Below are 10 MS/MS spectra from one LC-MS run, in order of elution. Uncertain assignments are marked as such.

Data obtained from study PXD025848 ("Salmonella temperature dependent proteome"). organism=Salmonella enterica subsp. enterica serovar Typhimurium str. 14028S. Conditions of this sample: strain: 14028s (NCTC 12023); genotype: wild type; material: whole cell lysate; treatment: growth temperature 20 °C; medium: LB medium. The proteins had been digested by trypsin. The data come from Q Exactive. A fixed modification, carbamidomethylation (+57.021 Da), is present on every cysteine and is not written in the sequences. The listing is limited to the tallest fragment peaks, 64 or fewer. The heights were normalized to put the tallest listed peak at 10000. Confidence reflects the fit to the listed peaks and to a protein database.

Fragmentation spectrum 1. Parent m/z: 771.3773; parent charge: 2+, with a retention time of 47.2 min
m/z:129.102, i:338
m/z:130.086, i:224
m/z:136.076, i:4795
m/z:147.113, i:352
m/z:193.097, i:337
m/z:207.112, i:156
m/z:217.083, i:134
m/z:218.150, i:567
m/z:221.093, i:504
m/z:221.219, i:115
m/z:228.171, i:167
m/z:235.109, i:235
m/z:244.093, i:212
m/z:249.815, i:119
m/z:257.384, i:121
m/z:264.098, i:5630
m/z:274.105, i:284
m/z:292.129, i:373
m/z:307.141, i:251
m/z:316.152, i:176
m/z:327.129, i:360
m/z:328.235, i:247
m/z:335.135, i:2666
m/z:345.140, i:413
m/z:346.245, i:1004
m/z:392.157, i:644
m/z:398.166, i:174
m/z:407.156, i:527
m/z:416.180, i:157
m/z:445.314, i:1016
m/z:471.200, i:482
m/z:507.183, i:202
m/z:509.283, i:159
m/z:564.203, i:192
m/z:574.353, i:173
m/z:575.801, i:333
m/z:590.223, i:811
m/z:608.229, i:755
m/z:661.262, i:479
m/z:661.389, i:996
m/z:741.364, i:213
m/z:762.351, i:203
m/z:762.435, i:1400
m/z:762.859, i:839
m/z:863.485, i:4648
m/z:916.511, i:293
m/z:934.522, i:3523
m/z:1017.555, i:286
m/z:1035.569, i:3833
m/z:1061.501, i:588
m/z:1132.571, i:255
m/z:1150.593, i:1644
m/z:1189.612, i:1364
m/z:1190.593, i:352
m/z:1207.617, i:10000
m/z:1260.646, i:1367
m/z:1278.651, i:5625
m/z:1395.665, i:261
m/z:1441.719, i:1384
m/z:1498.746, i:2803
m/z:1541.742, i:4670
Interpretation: [Carbamyl]-GYAGDTATTSEVKAK 85%
Mass error: +2.0 ppm; Stretches of unproven order: none
Fragment ions: 147.113 y1 +K; 218.150 y2 +A; 346.245 y3 +K; 445.314 y4 +V; 574.353 y5 +E; 661.389 y6 +S; 762.435 y7 +T; 863.485 y8 +T; 934.522 y9 +A; 1035.569 y10 +T; 1150.593 y11 +D; 575.801 y11 2+; 1207.617 y12 +G; 1278.651 y13 +A; 1441.719 y14 +Y; 264.098 b2 +[Carbamyl]-GY; 335.135 b3 +A; 392.157 b4 +G; 507.183 b5 +D; 608.229 b6 +T; 129.102 y1-H2O; 130.086 y1-NH3; 328.235 y3-H2O; 916.511 y9-H2O; 1017.555 y10-H2O; 509.283 y10-H2O 2+; 1189.612 y12-H2O; 1190.593 y12-NH3; 1260.646 y13-H2O; 590.223 b6-H2O; 661.262 b7-H2O; 307.141 a3; 762.859 precursor-NH3 2+; 1541.742 precursor; 207.112 int. YA-CO; 217.083 int. DT; 228.171 int. VK; 235.109 int. YA; 244.093 int. AGD; 274.105 int. GDT; 292.129 int. YAG; 316.152 int. SEV; 345.140 int. AGDT; 407.156 int. YAGD; 136.076 immonium Y

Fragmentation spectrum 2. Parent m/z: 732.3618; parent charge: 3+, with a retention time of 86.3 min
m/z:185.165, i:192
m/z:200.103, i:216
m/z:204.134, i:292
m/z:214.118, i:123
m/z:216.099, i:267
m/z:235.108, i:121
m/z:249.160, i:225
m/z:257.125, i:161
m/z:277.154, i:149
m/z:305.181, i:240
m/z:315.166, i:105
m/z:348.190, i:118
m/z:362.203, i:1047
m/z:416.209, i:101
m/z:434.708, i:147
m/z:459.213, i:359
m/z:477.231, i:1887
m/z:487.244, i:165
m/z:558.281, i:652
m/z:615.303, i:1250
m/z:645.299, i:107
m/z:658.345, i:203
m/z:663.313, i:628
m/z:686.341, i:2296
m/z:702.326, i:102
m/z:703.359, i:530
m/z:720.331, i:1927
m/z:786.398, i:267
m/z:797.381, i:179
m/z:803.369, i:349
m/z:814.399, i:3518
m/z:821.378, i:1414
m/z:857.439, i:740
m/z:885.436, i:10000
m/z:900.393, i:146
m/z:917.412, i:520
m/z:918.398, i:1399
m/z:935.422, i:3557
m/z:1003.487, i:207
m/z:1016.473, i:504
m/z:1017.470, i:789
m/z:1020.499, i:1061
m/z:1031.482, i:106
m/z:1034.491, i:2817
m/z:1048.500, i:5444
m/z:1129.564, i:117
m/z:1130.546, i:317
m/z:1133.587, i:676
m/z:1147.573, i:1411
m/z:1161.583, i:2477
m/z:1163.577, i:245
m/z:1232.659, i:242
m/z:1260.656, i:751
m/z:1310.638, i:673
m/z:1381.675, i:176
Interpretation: RMQAAGAQAYLVNTGWN[Deamidated]GTGK 99%
Mass error: +2.1 ppm; Stretches of unproven order: R1-Q3, G20-K21
Fragment ions: 204.134 y2 +GK; 305.181 y3 +T; 362.203 y4 +G; 477.231 y5 +N[Deamidated]; 663.313 y6 +W; 720.331 y7 +G; 821.378 y8 +T; 935.422 y9 +N; 1034.491 y10 +V; 1147.573 y11 +L; 1310.638 y12 +Y; 1381.675 y13 +A; 416.209 b3 +RMQ; 487.244 b4 +A; 558.281 b5 +A; 615.303 b6 +G; 686.341 b7 +A; 814.399 b8 +Q; 885.436 b9 +A; 1048.500 b10 +Y; 1161.583 b11 +L; 1260.656 b12 +V; 645.299 y6-H2O; 702.326 y7-H2O; 803.369 y8-H2O; 917.412 y9-H2O; 918.398 y9-NH3; 1016.473 y10-H2O; 1017.470 y10-NH3; 1129.564 y11-H2O; 1130.546 y11-NH3; 434.708 b9-NH3 2+; 1031.482 b10-NH3; 658.345 a7; 857.439 a9; 1020.499 a10; 1133.587 a11; 1232.659 a12; 200.103 int. QA; 214.118 int. VN; 216.099 int. NT; 235.108 int. AY; 249.160 int. YL-CO; 257.125 int. GAQ; 277.154 int. YL; 315.166 int. VNT; 348.190 int. AYL

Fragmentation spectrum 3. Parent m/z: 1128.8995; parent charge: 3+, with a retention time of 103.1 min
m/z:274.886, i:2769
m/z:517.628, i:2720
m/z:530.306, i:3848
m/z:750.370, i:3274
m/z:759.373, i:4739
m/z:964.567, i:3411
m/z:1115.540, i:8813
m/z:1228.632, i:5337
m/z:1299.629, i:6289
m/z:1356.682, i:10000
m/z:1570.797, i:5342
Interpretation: GLTQASRNANDGISIAQTTEGALNEINN[Deamidated]NLQR 50% / GLTQASRNANDGISIAQTTEGALNEINNN[Deamidated]LQR 5%
Fragment ions (first sequence): 530.306 y4; 759.373 y6 +NN[Deamidated]; 1115.540 y9 +NEI; 1228.632 y10 +L; 1356.682 y12 +GA

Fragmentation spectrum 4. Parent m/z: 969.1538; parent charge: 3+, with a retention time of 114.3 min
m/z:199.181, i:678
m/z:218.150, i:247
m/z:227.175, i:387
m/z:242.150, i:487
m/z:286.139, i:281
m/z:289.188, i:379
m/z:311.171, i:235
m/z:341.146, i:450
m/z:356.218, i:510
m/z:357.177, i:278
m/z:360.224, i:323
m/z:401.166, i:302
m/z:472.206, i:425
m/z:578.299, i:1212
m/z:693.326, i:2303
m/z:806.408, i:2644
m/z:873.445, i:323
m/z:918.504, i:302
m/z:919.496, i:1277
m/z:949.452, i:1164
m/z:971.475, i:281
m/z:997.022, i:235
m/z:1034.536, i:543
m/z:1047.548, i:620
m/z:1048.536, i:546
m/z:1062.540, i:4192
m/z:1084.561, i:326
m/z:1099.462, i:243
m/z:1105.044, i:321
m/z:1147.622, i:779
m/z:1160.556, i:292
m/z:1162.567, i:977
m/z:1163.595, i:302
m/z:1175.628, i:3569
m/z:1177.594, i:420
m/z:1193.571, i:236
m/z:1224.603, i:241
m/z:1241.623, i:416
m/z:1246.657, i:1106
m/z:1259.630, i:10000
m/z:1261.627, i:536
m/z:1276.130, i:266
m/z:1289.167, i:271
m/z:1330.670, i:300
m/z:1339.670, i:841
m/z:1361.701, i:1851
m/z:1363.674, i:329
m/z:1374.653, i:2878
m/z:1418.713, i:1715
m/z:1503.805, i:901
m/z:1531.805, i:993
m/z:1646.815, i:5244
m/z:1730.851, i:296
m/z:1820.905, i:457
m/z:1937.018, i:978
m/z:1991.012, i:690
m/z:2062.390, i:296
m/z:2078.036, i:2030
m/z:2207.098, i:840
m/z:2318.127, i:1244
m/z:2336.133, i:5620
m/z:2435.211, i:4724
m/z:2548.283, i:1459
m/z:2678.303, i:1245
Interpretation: LQQYREMLIADGIDPNELLN[Deamidated]SMAAAK 99%
Mass error: +1.2 ppm; Stretches of unproven order: L1-Q2, Q3-M7, S21-M22, A25-K26
Fragment ions: 218.150 y2 +AK; 289.188 y3 +A; 360.224 y4 +A; 578.299 y6 +SM; 693.326 y7 +N[Deamidated]; 806.408 y8 +L; 919.496 y9 +L; 1048.536 y10 +E; 1162.567 y11 +N; 1259.630 y12 +P; 1374.653 y13 +D; 1730.851 y17; 242.150 b2 +LQ; 949.452 b7; 1062.540 b8 +L; 1175.628 b9 +I; 1246.657 b10 +A; 1361.701 b11 +D; 1418.713 b12 +G; 1531.805 b13 +I; 1646.815 b14 +D; 1241.623 y12-H2O; 1147.622 a9; 1503.805 a13; 199.181 int. LI-CO; 227.175 int. LI; 286.139 int. DGI; 341.146 int. PNE; 356.218 int. ELL; 357.177 int. NEL; 401.166 int. DGID

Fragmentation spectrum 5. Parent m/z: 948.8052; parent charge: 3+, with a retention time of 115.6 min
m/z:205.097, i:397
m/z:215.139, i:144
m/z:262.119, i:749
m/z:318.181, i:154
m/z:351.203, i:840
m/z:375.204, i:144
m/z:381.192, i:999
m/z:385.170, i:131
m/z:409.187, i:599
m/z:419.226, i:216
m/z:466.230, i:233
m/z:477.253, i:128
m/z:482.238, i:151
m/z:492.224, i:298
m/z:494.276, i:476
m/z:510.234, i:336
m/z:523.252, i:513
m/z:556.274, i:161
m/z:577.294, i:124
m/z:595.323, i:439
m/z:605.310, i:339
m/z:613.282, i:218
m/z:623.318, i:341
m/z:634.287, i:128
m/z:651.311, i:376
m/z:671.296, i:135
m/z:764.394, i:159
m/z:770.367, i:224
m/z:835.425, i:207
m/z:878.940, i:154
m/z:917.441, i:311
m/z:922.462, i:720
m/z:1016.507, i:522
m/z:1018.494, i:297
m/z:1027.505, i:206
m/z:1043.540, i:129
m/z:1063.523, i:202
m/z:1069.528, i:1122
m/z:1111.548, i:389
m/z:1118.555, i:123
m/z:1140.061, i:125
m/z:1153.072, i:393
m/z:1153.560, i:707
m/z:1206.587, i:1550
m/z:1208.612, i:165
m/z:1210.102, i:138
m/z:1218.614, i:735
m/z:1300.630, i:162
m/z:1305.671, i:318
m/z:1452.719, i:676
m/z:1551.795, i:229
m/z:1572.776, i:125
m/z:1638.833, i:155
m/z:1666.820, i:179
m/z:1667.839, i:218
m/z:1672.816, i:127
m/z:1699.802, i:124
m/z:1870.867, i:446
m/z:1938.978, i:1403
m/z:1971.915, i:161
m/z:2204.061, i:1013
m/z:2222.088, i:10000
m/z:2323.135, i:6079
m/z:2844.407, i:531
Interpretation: GFGFITPADGSKDVFVHFSAIQGN[Deamidated]GFK 99%
Mass error: +0.7 ppm; Protein's organism: Salmonella typhimurium; Stretches of unproven order: G1-F2, P7-A8, G10-K12, G25-K27
Fragment ions: 351.203 y3 +GFK; 466.230 y4 +N[Deamidated]; 523.252 y5 +G; 651.311 y6 +Q; 764.394 y7 +I; 835.425 y8 +A; 922.462 y9 +S; 1069.528 y10 +F; 1206.587 y11 +H; 1305.671 y12 +V; 1452.719 y13 +F; 1551.795 y14 +V; 1666.820 y15 +D; 1938.978 y18 +GSK; 1027.505 y19 2+ +D; 2222.088 y21 +PA; 1111.548 y21 2+; 2323.135 y22 +T; 1218.614 y23 2+ +I; 205.097 b2 +GF; 262.119 b3 +G; 409.187 b4 +F; 623.318 b6 +IT; 634.287 y6-NH3; 1018.494 y19-H2O 2+; 2204.061 y21-H2O; 1153.560 y22-NH3 2+; 1210.102 y23-NH3 2+; 605.310 b6-H2O; 1153.072 b22-NH3 2+; 381.192 a4; 595.323 a6; 2844.407 precursor; 215.139 int. IT; 318.181 int. GFI; 385.170 int. TPAD; 419.226 int. GFIT; 556.274 int. PADGSK

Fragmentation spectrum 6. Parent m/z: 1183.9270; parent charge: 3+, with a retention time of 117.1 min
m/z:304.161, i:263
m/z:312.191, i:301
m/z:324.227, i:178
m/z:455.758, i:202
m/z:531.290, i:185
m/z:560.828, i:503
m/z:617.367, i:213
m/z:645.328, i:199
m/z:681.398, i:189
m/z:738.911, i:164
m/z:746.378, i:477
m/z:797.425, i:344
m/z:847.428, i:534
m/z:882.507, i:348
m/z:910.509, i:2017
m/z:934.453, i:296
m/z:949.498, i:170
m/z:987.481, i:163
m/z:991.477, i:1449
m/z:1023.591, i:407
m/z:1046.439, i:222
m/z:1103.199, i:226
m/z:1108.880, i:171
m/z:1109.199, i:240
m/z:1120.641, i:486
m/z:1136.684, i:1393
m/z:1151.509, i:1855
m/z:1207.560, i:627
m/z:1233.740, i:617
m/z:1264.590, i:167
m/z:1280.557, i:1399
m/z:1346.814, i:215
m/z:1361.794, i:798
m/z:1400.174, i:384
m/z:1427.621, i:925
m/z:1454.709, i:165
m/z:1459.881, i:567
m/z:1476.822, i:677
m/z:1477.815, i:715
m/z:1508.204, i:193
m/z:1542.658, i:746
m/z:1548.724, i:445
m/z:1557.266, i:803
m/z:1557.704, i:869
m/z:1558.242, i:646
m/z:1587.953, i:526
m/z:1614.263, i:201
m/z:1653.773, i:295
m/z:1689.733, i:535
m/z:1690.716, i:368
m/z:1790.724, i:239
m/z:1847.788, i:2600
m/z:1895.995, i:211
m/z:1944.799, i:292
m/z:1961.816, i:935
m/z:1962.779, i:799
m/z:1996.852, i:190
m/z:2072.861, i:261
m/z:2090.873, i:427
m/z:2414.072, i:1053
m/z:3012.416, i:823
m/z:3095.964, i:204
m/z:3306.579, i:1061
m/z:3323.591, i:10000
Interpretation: LIPITSQNRIPLLQN[Deamidated]GTFDFECGSTTNNLER 50% / LLPITSQNRIPLLQN[Deamidated]GTFDFECGSTTNNLER 50%
Fragment ions (first sequence): 304.161 y2 +ER; 531.290 y4 +NL; 645.328 y5 +N; 746.378 y6 +T; 847.428 y7 +T; 934.453 y8 +S; 991.477 y9 +G; 1151.509 y10 +C; 1280.557 y11 +E; 1427.621 y12 +F; 1542.658 y13 +D; 1689.733 y14 +F; 1847.788 y16 +GT; 2090.873 y18 +QN[Deamidated]; 2414.072 y21 +PLL; 1207.560 y21 2+; 3012.416 y26; 3323.591 y29 +PIT; 324.227 b3 +LIP; 1023.591 b9; 1136.684 b10 +I; 1233.740 b11 +P; 617.367 b11 2+; 1346.814 b12 +L; 1459.881 b13 +L; 1587.953 b14 +Q; 1944.799 y17-H2O; 2072.861 y18-H2O; 1548.724 y27-NH3 2+; 3306.579 y29-NH3; 1653.773 y29-NH3 2+; 1558.242 b28-H2O 2+; 312.191 int. PIT

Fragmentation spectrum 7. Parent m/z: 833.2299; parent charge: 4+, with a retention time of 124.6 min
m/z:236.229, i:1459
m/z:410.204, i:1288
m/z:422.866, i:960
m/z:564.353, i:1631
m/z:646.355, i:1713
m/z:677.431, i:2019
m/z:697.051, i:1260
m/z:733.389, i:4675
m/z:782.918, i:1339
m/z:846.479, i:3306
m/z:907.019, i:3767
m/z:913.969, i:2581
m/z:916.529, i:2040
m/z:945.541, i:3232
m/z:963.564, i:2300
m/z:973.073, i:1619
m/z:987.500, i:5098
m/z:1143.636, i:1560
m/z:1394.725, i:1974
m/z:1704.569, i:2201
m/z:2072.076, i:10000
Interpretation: TVLHLIPSGILREN[Deamidated]VTSIIGNGVVLSPSALMK 60% / TVLHLIPSGILRENVTSIIGN[Deamidated]GVVLSPSALMK 15%
Fragment ions (first sequence): 646.355 y6; 733.389 y7 +S; 846.479 y8 +L; 945.541 y9 +V; 564.353 b5; 677.431 b6 +I; 916.529 b17 2+; 973.073 b18 2+ +I; 1143.636 b22 2+

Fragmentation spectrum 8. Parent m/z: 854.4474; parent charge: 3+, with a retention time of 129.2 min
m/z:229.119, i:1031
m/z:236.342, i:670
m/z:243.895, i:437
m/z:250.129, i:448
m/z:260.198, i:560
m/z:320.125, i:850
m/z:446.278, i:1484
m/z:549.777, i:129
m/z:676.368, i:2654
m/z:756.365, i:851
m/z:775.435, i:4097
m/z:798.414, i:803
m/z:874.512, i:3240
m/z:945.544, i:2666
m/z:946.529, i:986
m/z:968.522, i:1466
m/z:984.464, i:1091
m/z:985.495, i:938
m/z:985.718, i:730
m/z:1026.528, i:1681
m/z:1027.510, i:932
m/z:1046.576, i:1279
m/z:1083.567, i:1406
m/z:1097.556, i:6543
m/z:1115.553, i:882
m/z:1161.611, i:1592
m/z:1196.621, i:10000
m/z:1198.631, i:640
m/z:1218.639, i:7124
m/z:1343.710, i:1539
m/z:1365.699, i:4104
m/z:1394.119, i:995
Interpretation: LDLQN[Deamidated]GRIDAVFGDTAVVTEWLK 95%
Mass error: +1.2 ppm; Stretches of unproven order: L1-D2, L3-R7, I8-D9, T19-E20, L22-K23
Fragment ions: 260.198 y2 +LK; 446.278 y3 +W; 676.368 y5 +TE; 775.435 y6 +V; 874.512 y7 +V; 945.544 y8 +A; 1046.576 y9 +T; 1161.611 y10 +D; 1218.639 y11 +G; 1365.699 y12 +F; 229.119 b2 +LD; 798.414 b7; 1026.528 b9 +ID; 1097.556 b10 +A; 1196.621 b11 +V; 1343.710 b12 +F; 985.495 b19-NH3 2+; 320.125 int. FGD

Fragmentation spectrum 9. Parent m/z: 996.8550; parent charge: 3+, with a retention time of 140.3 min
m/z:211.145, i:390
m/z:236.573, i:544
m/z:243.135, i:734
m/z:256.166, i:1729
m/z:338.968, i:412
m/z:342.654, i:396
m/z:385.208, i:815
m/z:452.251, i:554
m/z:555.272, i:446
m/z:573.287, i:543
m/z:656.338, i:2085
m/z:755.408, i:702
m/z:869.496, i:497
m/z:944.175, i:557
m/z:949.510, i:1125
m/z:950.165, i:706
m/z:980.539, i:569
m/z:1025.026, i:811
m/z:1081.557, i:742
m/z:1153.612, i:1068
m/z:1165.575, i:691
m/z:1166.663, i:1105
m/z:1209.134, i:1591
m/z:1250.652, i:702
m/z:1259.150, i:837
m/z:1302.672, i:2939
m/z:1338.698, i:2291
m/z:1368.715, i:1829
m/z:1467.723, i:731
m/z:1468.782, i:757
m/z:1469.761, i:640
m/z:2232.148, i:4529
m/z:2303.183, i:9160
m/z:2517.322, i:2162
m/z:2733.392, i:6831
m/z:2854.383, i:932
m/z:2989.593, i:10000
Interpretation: AALESTLAAITESLKEGDAVQLVGFGTFK and a sodium ion in place of a proton (+21.982 Da), position not fixed by the fragments 40%
Fragment ions: 452.251 y4; 656.338 y6 +GF; 755.408 y7 +V; 1166.663 y11; 1338.698 y13 +GD; 2232.148 y21; 2303.183 y22 +A; 2517.322 y24 +TL; 1259.150 y24 2+; 1302.672 y25 2+ +S; 2733.392 y26 +E; 256.166 b3 +AAL; 385.208 b4 +E; 573.287 b6 +ST; 1250.652 y24-NH3 2+; 555.272 b6-H2O; 243.135 int. LE

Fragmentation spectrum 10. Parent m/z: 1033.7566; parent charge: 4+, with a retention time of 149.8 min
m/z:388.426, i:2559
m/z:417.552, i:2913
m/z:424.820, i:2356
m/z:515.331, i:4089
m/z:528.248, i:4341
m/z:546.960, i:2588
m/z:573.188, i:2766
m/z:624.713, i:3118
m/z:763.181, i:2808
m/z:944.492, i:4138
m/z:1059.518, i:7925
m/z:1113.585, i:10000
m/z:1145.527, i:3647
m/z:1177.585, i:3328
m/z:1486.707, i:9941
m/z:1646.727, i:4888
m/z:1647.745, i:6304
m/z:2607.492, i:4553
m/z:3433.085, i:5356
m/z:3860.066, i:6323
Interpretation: NEQMAELLSGALAPETLAESFIAVCGEQLDEN[Deamidated]GQNLIR 55%
Fragment ions: 515.331 y4; 944.492 y8; 1059.518 y9 +D; 1486.707 y13; 1646.727 y14 +C